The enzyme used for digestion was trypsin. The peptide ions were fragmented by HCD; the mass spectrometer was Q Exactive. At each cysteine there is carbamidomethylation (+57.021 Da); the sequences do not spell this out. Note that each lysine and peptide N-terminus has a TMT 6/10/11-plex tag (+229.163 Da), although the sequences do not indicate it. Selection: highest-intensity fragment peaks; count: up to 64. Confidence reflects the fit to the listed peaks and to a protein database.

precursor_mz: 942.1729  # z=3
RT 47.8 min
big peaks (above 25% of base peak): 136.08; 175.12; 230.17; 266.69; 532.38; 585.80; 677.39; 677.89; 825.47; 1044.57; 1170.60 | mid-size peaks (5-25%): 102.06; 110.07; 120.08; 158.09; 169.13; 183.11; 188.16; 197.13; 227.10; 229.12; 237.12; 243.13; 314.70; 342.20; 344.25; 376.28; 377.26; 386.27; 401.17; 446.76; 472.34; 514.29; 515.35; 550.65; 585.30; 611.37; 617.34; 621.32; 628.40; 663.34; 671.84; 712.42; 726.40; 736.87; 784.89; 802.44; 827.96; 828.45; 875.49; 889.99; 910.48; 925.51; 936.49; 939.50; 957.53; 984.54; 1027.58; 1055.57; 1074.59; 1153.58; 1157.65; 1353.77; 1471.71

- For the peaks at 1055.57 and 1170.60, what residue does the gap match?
  Peak-to-peak difference 115.03; matches asparagine (N) with deamidation, residue mass 115.03.

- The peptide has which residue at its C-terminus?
  Arginine, symbol R.

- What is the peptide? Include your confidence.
  RLETYYN(+0.98)ATEPVISFYDKR
Confidence in the match: confident, 99%

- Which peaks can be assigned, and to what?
  y2++: 266.69
b7++: 585.80
intact tag: 230.17
y2: 532.38
b7: 1170.60
imm. Y: 136.08
y9++ 13C: 677.89
y9++: 677.39
y1: 175.12
y6: 1044.57
y12++ 13C: 828.45
int PV-CO: 169.13
int PV: 197.13
y9: 1353.77
y12++: 827.96
b5-NH3: 875.49
a6: 1027.58
imm. F: 120.08
b1: 386.27
b4-NH3: 712.42
b8++: 621.32
y2-NH3: 515.35
b3: 628.40
b3++: 314.70
b11++: 784.89
b5++: 446.76
b9++: 671.84
b6: 1055.57
b3-NH3: 611.37
y7: 1157.65
b7-NH3: 1153.58
int LE: 243.13
y1-NH3: 158.09
y5: 957.53
precursor-NH3+++: 936.49
int EP: 227.10
imm. E: 102.06

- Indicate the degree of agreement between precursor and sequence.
  Calculated m/z: 942.1689; error: +4.2 ppm.

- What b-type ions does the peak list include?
  b1, b3, b5, b6, b7, b8, b9 and b11.

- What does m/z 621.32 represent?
  m/z 621.32 is assigned as b8++, that is, the first 8 residues (RLETYYNA), charge 2+.

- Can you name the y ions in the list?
  y1, y2, y5, y6, y7, y9 and y12.